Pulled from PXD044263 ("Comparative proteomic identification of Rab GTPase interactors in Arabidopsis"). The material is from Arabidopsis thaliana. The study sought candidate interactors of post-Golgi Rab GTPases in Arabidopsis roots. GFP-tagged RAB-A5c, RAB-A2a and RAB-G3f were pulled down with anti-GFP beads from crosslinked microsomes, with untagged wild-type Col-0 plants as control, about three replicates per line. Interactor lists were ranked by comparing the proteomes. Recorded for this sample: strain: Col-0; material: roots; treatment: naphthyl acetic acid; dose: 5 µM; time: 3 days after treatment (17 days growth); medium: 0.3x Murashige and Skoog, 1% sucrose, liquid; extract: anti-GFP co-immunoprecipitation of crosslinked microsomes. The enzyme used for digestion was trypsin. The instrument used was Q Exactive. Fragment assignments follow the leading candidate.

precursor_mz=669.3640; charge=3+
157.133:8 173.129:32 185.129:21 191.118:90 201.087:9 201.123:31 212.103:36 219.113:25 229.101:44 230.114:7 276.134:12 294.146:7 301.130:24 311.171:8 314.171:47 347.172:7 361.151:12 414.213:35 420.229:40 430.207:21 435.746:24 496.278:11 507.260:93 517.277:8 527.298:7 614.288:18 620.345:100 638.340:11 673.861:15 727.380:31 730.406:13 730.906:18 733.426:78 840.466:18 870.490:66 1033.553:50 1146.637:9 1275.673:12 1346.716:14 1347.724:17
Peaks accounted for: nothing assigned
Proposed sequence: no confident match
Precursor neutral mass: 2005.070 Da